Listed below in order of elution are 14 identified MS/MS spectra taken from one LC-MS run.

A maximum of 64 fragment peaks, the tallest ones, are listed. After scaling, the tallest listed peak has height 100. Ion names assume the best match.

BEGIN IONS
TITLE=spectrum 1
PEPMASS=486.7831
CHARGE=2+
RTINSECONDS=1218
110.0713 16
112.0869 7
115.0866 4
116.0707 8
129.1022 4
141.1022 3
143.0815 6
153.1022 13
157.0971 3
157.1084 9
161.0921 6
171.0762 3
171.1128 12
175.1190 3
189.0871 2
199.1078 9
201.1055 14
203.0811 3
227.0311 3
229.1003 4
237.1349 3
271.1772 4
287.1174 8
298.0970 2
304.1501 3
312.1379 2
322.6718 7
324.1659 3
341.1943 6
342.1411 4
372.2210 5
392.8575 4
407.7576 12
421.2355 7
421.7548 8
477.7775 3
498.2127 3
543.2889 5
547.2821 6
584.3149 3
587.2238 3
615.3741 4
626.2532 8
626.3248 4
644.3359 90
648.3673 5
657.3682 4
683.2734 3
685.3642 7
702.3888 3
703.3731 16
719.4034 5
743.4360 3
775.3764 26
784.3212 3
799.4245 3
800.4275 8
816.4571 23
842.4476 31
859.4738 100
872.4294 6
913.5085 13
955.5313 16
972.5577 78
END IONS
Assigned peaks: y6+ 648.3673 | y7+ 719.4034 | y8+ 816.4571 | b6+ 584.3149 | b7+ 685.3642 | b8++ 421.2355 | y2-NH3+ 271.1772 | y3-NH3+ 372.2210 | y8-NH3+ 799.4245 | b2-NH3+ 237.1349 | a7+ 657.3682 | precursor-H2O++ 477.7775 | precursor+ 972.5577 | imm. R-NH3 112.0869
Likeliest peptide: RPAATSTRL
Est. probability: 0.90
Alternatives: none close
Probably co-isolated: STTGHCVHM [z=2] - b2+ 189.0871 | y2+ 287.1174 | b6+ 587.2238 | y5+ 626.2532 | y6+ 683.2734 | y7+ 784.3212

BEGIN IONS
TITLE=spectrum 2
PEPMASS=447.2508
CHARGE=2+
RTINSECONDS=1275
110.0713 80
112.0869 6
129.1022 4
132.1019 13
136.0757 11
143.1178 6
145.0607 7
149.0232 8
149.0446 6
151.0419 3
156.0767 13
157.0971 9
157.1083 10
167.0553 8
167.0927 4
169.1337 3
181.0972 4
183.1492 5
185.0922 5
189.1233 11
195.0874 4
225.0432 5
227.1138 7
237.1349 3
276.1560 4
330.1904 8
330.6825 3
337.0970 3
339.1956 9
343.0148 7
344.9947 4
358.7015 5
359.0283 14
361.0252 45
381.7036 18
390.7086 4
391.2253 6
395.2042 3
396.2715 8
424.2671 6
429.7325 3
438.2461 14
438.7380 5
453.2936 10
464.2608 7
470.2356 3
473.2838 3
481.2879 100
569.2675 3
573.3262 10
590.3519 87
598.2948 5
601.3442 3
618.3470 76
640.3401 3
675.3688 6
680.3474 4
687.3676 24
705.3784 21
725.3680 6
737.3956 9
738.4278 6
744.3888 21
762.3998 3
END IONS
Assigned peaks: y1+ 132.1019 | y2+ 189.1233 | y3+ 276.1560 | y5+ 470.2356 | y7+ 640.3401 | y8+ 737.3956 | b4+ 424.2671 | b5+ 481.2879 | b6+ 618.3470 | b7+ 705.3784 | b8+ 762.3998 | b8++ 381.7036 | y4-H2O+ 395.2042 | b2-NH3+ 237.1349 | b5-NH3+ 464.2608 | b7-H2O+ 687.3676 | b8-H2O+ 744.3888 | a4+ 396.2715 | a5+ 453.2936 | a6+ 590.3519 | precursor-H2O++ 438.2461 | precursor-NH3++ 438.7380 | int. VG-CO 129.1022 | int. SG 145.0607 | int. VG 157.0971 | int. GH-CO 167.0927 | int. GH 195.0874 | imm. H 110.0713 | imm. R-NH3 112.0869
Likeliest peptide: RPAVGHSGL
Est. probability: 0.99
Alternatives: none close

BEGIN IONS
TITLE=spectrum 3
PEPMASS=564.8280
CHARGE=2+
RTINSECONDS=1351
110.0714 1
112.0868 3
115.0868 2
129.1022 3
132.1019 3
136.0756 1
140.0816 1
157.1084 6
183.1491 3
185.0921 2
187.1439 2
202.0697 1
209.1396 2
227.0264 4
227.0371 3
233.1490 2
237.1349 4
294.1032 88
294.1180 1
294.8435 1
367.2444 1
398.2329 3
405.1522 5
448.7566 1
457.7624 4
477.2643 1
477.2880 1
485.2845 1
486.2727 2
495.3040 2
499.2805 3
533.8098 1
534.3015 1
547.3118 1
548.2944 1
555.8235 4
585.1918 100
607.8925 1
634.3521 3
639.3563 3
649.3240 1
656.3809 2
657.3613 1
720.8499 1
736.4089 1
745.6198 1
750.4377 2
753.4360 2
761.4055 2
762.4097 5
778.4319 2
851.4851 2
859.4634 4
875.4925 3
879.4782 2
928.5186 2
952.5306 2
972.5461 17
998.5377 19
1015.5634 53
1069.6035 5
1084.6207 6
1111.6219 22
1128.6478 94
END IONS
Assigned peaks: y1+ 132.1019 | y2+ 233.1490 | y6+ 634.3521 | y7+ 762.4097 | y8+ 875.4925 | y9+ 972.5461 | b3+ 367.2444 | b4+ 495.3040 | b6+ 639.3563 | b7++ 398.2329 | b8++ 448.7566 | b9++ 499.2805 | b2-NH3+ 237.1349 | b4-H2O+ 477.2880 | b7-NH3+ 778.4319 | b8-NH3+ 879.4782 | precursor-H2O++ 555.8235 | precursor+ 1128.6478 | imm. R-NH3 112.0868
Likeliest peptide: RPIQGSRTTI
Est. probability: 0.90
Alternatives: none close

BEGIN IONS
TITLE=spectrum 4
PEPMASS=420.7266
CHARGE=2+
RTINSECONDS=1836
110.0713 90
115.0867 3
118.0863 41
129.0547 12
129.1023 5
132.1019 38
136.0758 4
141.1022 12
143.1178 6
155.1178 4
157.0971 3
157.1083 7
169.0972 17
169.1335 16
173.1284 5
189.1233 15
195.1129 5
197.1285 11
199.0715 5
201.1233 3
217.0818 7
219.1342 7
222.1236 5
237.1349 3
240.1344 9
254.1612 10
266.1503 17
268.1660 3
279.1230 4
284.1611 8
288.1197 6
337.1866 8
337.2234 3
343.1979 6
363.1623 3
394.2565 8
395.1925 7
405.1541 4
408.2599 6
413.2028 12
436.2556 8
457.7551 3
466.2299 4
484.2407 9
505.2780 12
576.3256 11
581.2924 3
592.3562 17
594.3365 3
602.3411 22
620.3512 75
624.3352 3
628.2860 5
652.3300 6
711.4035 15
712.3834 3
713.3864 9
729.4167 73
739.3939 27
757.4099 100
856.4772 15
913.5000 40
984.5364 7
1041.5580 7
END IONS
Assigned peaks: y1+ 118.0863 | y2+ 189.1233 | b2+ 169.0972 | b3+ 240.1344 | b4+ 337.1866 | b5+ 436.2556 | b7+ 652.3300 | b3-H2O+ 222.1236 | b6-H2O+ 505.2780 | a2+ 141.1022 | a5+ 408.2599 | a7+ 624.3352
Likeliest peptide: APAPVSEAV
Est. probability: 0.90
Alternatives: none close

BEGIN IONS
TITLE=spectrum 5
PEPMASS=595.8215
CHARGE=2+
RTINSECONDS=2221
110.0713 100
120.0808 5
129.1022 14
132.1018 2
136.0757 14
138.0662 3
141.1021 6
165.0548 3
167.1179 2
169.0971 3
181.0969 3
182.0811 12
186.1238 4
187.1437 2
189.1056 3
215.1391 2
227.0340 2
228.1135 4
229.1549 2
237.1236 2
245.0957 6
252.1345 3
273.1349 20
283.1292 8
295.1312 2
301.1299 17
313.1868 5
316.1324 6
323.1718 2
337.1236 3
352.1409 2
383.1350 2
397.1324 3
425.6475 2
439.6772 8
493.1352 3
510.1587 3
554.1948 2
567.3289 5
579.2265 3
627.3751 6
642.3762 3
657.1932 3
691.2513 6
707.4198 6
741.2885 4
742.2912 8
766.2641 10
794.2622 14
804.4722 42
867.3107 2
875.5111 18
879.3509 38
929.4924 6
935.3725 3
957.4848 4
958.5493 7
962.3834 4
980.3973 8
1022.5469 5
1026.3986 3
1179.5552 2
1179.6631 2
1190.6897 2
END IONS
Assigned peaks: y1+ 132.1018 | y2+ 229.1549 | y7+ 707.4198 | y8+ 804.4722 | y9+ 875.5111 | y10+ 1022.5469 | b2+ 169.0971 | b3+ 316.1324 | y10-CH4SO+ 958.5493 | b3-CH4SO+ 252.1345 | b4-CH4SO+ 323.1718 | a2+ 141.1021
Likeliest peptide: APM[Oxidation]APPRAPGPL
Est. probability: 0.99
Alternatives: none close

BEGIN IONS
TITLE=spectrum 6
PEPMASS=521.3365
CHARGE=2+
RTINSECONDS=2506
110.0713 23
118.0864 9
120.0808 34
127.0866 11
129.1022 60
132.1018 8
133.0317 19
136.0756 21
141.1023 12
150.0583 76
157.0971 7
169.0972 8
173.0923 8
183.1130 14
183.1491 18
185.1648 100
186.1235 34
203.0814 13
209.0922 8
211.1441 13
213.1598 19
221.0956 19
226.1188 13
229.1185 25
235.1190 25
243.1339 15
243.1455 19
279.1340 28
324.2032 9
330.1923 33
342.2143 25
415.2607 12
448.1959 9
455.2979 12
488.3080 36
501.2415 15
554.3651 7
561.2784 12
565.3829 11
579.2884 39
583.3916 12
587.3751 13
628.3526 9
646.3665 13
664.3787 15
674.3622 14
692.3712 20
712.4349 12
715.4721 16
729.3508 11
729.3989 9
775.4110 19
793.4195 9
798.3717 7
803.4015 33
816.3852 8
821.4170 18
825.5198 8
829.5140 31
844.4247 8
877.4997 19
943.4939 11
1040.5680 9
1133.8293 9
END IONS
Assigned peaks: y1+ 118.0864 | y4+ 488.3080 | y5+ 587.3751 | y6+ 715.4721 | y7+ 829.5140 | y7++ 415.2607 | b2+ 213.1598 | b4+ 455.2979 | b5+ 554.3651 | y2-H2O+ 229.1185 | a2+ 185.1648 | int. NKV 342.2143
Likeliest peptide: VINKVKLEV
Est. probability: 0.99
Alternatives: none close

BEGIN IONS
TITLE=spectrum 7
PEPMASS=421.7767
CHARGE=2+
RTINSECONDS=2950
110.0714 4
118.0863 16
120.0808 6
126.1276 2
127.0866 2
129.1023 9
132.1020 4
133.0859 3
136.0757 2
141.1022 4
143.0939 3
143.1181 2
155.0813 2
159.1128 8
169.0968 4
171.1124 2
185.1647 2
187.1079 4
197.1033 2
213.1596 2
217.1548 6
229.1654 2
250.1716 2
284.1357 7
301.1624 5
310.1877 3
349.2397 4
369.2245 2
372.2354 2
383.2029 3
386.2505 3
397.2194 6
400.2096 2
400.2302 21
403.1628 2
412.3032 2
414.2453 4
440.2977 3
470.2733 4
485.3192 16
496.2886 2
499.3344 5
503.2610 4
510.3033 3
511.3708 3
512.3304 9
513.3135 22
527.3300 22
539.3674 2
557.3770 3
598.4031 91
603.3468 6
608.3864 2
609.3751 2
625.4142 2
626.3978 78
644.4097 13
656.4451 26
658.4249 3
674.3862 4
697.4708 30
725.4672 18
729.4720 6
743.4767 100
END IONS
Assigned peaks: y1+ 118.0863 | y2+ 217.1548 | y6+ 656.4451 | y7+ 743.4767 | b2+ 187.1079 | b4+ 400.2302 | b5+ 513.3135 | b6+ 626.3978 | b7+ 725.4672 | b2-H2O+ 169.0968 | b4-NH3+ 383.2029 | b5-NH3+ 496.2886 | b6-H2O+ 608.3864 | b6-NH3+ 609.3751 | a2+ 159.1128 | a4+ 372.2354 | a5+ 485.3192 | a6+ 598.4031 | a7+ 697.4708 | int. LV-CO 185.1647 | int. LV 213.1596 | int. SGR 301.1624 | int. SGRI 414.2453 | int. GRIL 440.2977
Likeliest peptide: VSGRILVV
Est. probability: 0.99
Alternatives: none close

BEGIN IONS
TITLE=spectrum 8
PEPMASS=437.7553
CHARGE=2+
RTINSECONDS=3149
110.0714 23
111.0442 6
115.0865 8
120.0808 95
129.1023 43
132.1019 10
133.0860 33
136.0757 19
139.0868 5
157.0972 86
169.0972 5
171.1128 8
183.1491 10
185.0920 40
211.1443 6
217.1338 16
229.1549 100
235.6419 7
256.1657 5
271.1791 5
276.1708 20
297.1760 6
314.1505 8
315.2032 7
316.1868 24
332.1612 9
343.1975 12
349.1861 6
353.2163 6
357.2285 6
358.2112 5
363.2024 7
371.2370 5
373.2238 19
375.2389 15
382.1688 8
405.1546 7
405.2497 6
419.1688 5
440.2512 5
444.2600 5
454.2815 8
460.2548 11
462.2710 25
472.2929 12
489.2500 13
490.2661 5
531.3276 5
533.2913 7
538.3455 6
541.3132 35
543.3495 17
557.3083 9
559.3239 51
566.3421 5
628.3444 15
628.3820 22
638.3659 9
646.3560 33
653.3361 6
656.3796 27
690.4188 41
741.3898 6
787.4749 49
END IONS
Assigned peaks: y1+ 132.1019 | y2+ 229.1549 | y3+ 316.1868 | y5+ 543.3495 | y6+ 690.4188 | y7+ 787.4749 | b2+ 185.0920 | b3+ 332.1612 | b4+ 460.2548 | b5+ 559.3239 | b6+ 646.3560 | y2-H2O+ 211.1443 | b3-H2O+ 314.1505 | b5-H2O+ 541.3132 | b6-H2O+ 628.3444 | b7-H2O++ 363.2024 | a2+ 157.0972 | a5+ 531.3276 | int. FK 276.1708 | int. KVS 315.2032 | int. PFK 373.2238 | int. FKV 375.2389 | int. FKVS 462.2710 | int. PFKV 472.2929 | int. PFKVSP 656.3796 | imm. F 120.0808
Likeliest peptide: SPFKVSPL
Est. probability: 0.99
Alternatives: none close

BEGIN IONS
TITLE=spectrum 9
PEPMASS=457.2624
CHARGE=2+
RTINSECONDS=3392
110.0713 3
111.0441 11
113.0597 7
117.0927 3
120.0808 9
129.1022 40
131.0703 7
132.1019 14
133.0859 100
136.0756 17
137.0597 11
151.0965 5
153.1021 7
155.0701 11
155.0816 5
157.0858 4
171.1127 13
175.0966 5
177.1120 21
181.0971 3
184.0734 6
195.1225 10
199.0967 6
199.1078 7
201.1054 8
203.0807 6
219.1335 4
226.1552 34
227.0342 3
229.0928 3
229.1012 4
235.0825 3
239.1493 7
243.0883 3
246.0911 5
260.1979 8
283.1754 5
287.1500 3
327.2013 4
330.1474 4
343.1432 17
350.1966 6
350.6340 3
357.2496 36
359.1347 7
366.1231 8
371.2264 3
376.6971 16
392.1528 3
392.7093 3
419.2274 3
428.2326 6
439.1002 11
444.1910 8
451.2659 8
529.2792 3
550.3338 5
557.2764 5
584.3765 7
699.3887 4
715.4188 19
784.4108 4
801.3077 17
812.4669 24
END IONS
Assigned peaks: y1+ 132.1019 | y2+ 260.1979 | y3+ 357.2496 | y5+ 584.3765 | y6+ 715.4188 | y7+ 812.4669 | b2+ 199.1078 | b3+ 330.1474 | b4+ 444.1910 | b5+ 557.2764 | b2-H2O+ 181.0971 | a2+ 171.1127 | a5+ 529.2792 | int. PMN 343.1432
Likeliest peptide: TPMNLPKL
Est. probability: 0.99
Alternatives: none close

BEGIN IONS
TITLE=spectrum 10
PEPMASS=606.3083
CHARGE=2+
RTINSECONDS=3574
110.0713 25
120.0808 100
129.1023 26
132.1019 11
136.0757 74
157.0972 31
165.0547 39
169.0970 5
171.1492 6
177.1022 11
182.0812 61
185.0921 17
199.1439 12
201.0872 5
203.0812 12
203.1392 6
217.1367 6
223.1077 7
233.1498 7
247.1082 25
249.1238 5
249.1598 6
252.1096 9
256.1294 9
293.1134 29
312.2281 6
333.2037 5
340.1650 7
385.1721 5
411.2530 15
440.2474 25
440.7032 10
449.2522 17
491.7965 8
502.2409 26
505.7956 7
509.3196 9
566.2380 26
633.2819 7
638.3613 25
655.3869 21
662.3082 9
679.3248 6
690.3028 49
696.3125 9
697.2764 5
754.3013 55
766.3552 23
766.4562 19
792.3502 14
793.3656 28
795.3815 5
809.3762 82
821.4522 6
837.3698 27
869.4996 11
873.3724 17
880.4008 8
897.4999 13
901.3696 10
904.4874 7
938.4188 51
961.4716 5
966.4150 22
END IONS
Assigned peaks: y1+ 132.1019 | y2+ 233.1498 | b2+ 185.0921 | b3+ 256.1294 | b4+ 385.1721 | b7+ 766.3552 | b8+ 880.4008 | b8++ 440.7032 | a2+ 157.0972 | imm. H 110.0713
Likeliest peptide: SPAEMLHNVTL
Est. probability: 0.90
Alternatives: none close

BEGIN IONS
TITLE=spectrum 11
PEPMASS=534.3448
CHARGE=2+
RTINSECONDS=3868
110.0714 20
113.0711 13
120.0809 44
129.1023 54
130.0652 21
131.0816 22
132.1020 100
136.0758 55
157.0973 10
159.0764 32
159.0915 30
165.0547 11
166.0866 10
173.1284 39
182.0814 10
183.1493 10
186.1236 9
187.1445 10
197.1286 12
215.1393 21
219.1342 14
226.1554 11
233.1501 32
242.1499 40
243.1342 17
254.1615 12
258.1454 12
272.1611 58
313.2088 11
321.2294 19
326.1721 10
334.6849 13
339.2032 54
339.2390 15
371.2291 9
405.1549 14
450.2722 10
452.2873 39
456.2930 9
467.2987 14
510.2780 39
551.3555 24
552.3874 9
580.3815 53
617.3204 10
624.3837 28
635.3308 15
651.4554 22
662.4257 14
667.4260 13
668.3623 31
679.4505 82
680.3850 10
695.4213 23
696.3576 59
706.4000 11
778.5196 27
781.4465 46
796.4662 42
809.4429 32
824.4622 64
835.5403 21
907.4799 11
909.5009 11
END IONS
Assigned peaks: y1+ 132.1020 | y2+ 233.1501 | b2+ 226.1554 | b3+ 339.2390 | b4+ 467.2987 | b5+ 580.3815 | b6+ 679.4505 | b7+ 778.5196 | b8+ 835.5403 | y2-H2O+ 215.1393 | y3-H2O+ 272.1611 | y4-H2O+ 371.2291 | b3-H2O+ 321.2294 | b4-NH3+ 450.2722 | b6-NH3+ 662.4257 | a5+ 552.3874 | a6+ 651.4554 | int. VGT 258.1454 | int. PLQ 339.2032 | int. PLQL 452.2873 | int. PLQLV 551.3555
Likeliest peptide: KPLQLVVGTL
Est. probability: 0.99
Alternatives: none close

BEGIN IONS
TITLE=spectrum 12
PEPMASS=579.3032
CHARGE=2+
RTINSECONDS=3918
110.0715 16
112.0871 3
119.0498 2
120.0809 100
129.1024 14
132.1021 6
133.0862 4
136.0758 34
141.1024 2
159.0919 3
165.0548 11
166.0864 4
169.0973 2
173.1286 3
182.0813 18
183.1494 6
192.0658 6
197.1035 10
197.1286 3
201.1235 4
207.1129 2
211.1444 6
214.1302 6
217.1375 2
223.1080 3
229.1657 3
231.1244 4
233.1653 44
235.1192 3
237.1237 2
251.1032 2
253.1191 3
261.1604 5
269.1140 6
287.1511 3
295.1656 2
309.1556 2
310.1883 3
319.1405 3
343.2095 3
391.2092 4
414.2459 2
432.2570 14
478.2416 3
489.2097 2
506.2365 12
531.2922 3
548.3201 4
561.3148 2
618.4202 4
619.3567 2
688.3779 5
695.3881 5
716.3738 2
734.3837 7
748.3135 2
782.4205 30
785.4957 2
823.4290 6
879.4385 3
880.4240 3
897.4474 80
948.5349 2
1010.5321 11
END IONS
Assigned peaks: y1+ 182.0813 | y2+ 295.1656 | y4+ 548.3201 | y5+ 695.3881 | y6+ 782.4205 | y7+ 897.4474 | y8+ 1010.5321 | b2+ 261.1604 | y4-NH3+ 531.2922 | y7-H2O+ 879.4385 | y7-NH3+ 880.4240 | a2+ 233.1653 | int. PL-CO 183.1494 | int. PL 211.1444 | int. SFR 391.2092 | int. DSFR 506.2365 | imm. R-NH3 112.0871 | imm. F 120.0809 | imm. Y 136.0758
Likeliest peptide: FIDSFRPLY
Est. probability: 0.99
Alternatives: none close

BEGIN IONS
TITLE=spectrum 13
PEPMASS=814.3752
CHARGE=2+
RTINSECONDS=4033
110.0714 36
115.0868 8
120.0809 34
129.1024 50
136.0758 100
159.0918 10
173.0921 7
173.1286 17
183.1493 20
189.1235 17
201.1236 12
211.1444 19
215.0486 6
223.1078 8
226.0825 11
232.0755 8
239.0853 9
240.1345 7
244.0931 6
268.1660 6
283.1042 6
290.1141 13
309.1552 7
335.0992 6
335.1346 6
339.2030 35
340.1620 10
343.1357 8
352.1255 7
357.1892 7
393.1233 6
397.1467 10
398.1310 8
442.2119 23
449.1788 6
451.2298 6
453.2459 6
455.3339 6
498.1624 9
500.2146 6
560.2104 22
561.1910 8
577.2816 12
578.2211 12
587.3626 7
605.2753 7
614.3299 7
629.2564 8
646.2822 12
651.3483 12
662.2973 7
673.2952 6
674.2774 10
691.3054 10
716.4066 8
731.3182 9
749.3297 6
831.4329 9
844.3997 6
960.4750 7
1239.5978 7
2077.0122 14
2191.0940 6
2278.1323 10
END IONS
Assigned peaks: y2+ 189.1235 | b2+ 244.0931 | b5+ 578.2211 | b6+ 691.3054 | b2-H2O+ 226.0825 | b3-H2O+ 283.1042 | b4-H2O+ 397.1467 | b4-NH3+ 398.1310 | b5-H2O+ 560.2104 | b5-NH3+ 561.1910 | b6-H2O+ 673.2952 | b6-NH3+ 674.2774 | int. GNY 335.1346 | int. PLQ 339.2030 | int. PLQC 442.2119 | int. NGNY 449.1788 | int. PLQCY 605.2753 | int. PLQCYG 662.2973 | imm. Y 136.0758
Likeliest peptide: ENGNYLPLQCYGSIG
Est. probability: 0.90
Alternatives: none close

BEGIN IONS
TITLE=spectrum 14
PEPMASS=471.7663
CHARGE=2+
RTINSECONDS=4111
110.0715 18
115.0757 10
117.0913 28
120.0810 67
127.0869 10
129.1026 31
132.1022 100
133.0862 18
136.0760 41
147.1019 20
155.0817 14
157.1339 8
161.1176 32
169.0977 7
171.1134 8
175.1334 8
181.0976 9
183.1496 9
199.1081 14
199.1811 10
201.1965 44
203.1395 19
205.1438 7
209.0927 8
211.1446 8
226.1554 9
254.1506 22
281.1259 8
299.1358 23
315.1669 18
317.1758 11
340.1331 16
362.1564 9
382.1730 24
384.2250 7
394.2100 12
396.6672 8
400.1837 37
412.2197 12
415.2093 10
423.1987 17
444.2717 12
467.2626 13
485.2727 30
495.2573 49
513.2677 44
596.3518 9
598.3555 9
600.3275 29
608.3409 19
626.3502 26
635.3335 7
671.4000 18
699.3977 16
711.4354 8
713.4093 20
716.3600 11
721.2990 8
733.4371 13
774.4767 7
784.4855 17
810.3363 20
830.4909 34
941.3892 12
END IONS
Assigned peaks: y1+ 132.1022 | y2+ 203.1395 | b2+ 199.1081 | b4+ 400.1837 | b5+ 513.2677 | b6+ 626.3502 | b2-H2O+ 181.0976 | b4-H2O+ 382.1730 | b5-H2O+ 495.2573 | b6-H2O+ 608.3409 | a2+ 171.1134 | a5+ 485.2727 | a6+ 598.3555 | int. PNS-H2O 281.1259 | int. PNS 299.1358 | int. NSL 315.1669 | int. PNSL 412.2197
Likeliest peptide: TPNSLLNAL
Est. probability: 0.99
Alternatives: none close

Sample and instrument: The biological material was derived from Homo sapiens. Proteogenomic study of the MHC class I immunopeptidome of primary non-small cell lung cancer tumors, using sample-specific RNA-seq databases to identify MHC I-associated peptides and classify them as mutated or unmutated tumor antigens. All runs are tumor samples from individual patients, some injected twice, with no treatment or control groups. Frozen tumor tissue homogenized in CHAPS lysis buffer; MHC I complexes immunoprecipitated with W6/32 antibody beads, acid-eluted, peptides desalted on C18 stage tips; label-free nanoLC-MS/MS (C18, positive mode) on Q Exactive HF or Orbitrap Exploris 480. The sample: material: lung tumor tissue; clinical group: non-small cell lung carcinoma; extract: MHC class I immunoprecipitation (W6/32), eluted peptides. The peptides were measured without protease digestion.